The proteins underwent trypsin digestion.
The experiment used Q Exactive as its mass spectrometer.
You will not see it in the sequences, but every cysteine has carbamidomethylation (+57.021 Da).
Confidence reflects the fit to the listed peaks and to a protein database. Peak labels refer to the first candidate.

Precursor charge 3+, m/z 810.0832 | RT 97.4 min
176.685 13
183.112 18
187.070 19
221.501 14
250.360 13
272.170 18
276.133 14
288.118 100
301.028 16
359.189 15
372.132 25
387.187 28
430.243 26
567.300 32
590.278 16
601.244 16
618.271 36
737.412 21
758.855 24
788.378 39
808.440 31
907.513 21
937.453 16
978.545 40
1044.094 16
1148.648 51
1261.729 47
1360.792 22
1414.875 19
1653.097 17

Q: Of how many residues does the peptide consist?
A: 23 residues long.

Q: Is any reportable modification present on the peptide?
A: None.

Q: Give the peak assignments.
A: 187.070 (int. GE), 272.170 (y2), 288.118 (b3), 359.189 (a4), 372.132 (int. PNC), 387.187 (b4), 430.243 (y4), 567.300 (y5), 618.271 (int. PNCFV), 737.412 (y7), 808.440 (y8), 907.513 (y9), 978.545 (y10), 1148.648 (y12), 1261.729 (y13), 1360.792 (y14)

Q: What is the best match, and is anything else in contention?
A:
1. TGEVYPNCFVIGLAVAAVHGTPR: firm, 99%

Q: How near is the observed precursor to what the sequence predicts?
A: Computed m/z 810.0862, giving -3.8 ppm error.

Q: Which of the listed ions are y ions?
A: y2, y4, y5, y7, y8, y9, y10, y12, y13 and y14.